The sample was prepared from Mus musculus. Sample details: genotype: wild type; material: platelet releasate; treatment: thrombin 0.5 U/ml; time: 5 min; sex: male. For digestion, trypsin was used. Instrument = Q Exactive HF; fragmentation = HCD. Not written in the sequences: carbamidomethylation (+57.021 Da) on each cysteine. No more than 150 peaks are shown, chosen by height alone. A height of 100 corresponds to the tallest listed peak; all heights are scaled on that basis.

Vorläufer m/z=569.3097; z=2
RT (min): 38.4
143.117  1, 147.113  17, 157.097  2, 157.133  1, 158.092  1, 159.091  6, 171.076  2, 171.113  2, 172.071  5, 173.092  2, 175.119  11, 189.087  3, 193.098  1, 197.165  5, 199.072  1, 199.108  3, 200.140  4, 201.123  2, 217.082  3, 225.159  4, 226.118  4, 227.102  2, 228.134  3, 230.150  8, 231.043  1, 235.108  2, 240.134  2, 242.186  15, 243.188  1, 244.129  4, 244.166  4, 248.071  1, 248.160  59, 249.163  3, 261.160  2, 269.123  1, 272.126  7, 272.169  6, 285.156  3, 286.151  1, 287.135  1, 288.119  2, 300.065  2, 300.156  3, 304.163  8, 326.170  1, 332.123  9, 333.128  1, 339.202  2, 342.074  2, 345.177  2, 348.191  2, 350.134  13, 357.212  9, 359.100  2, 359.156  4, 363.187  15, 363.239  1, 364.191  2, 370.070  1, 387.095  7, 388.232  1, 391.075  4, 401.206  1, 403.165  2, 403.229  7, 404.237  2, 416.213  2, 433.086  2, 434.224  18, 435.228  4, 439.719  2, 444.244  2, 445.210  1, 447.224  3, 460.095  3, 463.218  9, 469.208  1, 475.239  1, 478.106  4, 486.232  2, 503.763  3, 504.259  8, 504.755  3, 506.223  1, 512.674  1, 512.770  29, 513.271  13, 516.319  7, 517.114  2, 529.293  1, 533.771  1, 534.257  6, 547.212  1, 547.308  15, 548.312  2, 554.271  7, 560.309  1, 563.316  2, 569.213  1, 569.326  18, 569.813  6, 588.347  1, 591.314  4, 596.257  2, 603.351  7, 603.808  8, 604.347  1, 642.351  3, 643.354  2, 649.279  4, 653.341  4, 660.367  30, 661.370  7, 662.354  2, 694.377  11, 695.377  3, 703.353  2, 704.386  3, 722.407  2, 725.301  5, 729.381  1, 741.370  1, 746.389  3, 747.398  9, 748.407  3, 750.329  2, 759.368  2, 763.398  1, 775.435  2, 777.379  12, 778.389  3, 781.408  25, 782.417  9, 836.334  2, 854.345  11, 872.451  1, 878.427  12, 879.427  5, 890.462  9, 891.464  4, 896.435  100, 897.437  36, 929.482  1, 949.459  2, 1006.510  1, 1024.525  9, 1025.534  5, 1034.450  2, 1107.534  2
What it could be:
* LKDSFLADTK [99%]
Modifications: none
Chemical formula: C51H84N12O17
Precursor error: -2.5 ppm
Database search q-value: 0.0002
Observed mass: 1136.605 Da
Peak identities: y1 +K at 147.113, y2 +T at 248.160, y3 +D at 363.187, y4 +A at 434.224, y5 +L at 547.308, y6 +F at 694.377, y7 +S at 781.408, y8 +D at 896.435, y9 +K at 1024.525, y9^2 at 512.770, b2 +LK at 242.186, b3 +D at 357.212, b4 +S at 444.244, b5 +F at 591.314, b7 +LA at 775.435, b8 +D at 890.462, y2-18 at 230.150, y3-18 at 345.177, y4-18 at 416.213, y5-18 at 529.293, y7-18 at 763.398, y8-18 at 878.427, y8-18^2 at 439.719, y9-18^2 at 503.763, y9-17^2 at 504.259, b2-17 at 225.159, b3-18 at 339.202, b8-18 at 872.451, a5 at 563.316, p-18^2 at 560.309, int(DT-28) at 189.087, int(DT-18) at 199.072, int(DT) at 217.082, int(SF) at 235.108, int(KD) at 244.129, int(FL) at 261.160, int(ADT) at 288.119, int(LAD) at 300.156, int(DSF-18) at 332.123, int(SFL) at 348.191, int(DSF) at 350.134, int(LADT) at 401.206, int(FLAD) at 447.224, int(DSFL) at 463.218, b2 iso1 at 243.188, y2 iso1 at 249.163, int(DSF-18) iso1 at 333.128, y3 iso1 at 364.191, y4 iso1 at 435.228, y9^2 iso1 at 513.271, y5 iso1 at 548.312, y6 iso1 at 695.377, y7 iso1 at 782.417, y8-18 iso1 at 879.427, b8 iso1 at 891.464, y8 iso1 at 897.437, y9 iso1 at 1025.534